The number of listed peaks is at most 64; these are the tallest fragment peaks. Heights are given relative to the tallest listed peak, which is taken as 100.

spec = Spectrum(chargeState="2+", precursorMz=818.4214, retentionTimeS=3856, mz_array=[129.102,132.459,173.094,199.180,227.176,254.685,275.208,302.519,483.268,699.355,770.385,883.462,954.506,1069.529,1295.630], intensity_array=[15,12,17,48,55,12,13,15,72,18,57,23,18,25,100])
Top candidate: LLNPEDALATDGPGPR
Estimated probability: 99%
Intensity explained: 87%
Cleavages seen: 8 of 15
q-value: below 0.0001
Order taken from the database: P4-E5, T10-D11, G12-R16
What each peak is:
y13+: 1295.630
y5+: 483.268
y8+: 770.385
b2+: 227.176
a2+: 199.180
y11+: 1069.529
y9+: 883.462
y7+: 699.355
y10+: 954.506
int AT: 173.094

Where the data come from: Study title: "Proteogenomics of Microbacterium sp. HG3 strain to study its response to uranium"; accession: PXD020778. Organism of origin: Microbacterium sp. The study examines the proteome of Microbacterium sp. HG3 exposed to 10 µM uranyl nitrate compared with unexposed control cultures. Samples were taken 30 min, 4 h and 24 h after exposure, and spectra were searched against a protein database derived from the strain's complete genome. Digestion: trypsin. Spectra were acquired on Q Exactive HF.